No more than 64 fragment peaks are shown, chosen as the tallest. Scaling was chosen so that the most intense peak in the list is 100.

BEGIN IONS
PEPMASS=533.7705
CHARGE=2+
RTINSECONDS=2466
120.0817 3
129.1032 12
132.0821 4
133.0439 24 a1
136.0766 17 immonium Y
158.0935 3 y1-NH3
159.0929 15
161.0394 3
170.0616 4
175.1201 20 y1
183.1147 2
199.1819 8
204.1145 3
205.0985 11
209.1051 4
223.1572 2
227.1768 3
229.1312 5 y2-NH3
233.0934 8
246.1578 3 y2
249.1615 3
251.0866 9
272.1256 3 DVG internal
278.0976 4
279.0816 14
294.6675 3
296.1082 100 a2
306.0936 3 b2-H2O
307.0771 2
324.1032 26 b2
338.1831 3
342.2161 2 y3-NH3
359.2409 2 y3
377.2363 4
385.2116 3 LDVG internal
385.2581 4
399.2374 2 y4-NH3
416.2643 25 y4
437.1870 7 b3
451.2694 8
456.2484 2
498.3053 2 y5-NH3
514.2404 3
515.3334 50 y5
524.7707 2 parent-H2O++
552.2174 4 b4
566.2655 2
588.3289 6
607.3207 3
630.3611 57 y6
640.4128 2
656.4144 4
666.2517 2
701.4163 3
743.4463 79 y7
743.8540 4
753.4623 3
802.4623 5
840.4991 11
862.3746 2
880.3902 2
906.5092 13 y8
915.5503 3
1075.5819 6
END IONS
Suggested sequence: C[Carbamidomethyl]YLDVGLAR (confident)
Molecular formula: C46H75N13O14S
Theoretical neutral mass: 1065.5277 Da
Explained intensity: 69%
Bond coverage: 8 of 8
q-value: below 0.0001
Precursor neutral mass: 1065.526 Da

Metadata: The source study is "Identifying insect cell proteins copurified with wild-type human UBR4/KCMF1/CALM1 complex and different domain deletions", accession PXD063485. The sample was obtained from Trichoplusia ni. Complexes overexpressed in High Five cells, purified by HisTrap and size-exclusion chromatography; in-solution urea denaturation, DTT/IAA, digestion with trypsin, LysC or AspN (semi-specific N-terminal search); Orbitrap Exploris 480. Sample conditions: strain: High Five cells; material: purified recombinant human UBR4/KCMF1/CALM1 complex with copurified insect proteins; extract: HisTrap affinity and size-exclusion purification. Digestion was done with trypsin. Instrument: Orbitrap Exploris 480, HCD.